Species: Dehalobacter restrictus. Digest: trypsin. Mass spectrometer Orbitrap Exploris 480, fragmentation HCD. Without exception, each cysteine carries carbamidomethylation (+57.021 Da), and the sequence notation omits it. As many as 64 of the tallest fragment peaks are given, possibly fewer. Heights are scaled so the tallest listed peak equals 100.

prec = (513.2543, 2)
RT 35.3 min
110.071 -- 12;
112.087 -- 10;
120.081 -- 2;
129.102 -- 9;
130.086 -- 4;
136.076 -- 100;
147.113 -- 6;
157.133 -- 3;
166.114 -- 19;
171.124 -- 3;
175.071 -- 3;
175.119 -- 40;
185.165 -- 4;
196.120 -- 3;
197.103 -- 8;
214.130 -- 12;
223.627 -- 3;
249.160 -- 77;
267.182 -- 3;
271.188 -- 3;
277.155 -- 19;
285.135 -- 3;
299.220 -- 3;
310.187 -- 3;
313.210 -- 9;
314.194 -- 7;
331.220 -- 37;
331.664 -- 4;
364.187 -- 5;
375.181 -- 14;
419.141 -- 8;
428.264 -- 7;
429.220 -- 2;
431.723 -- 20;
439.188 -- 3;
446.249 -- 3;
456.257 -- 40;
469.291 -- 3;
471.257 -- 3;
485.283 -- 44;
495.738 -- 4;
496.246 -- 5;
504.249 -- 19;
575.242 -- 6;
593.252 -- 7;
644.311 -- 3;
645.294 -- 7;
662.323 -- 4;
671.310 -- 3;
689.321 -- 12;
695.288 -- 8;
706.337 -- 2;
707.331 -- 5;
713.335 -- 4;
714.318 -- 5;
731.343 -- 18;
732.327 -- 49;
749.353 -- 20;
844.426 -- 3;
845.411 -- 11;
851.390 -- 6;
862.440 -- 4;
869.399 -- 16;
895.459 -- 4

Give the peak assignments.
175.119: y1, 331.220: y2, 446.249: y3, 662.323: y5, 331.664: y5^2+, 749.353: y6, 375.181: y6^2+, 862.440: y7, 431.723: y7^2+, 277.155: b2, 364.187: b3, 695.288: b6, 851.390: b7, 313.210: y2-H2O, 314.194: y2-NH3, 429.220: y3-NH3, 644.311: y5-H2O, 645.294: y5-NH3, 731.343: y6-H2O, 732.327: y6-NH3, 844.426: y7-H2O, 845.411: y7-NH3, 249.160: a2, 504.249: precursor-H2O^2+, 175.071: internal SS, 419.141: internal SSED, 112.087: imm(R-NH3), 136.076: imm(Y)

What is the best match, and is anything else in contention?
YLSSEDRR (almost certain)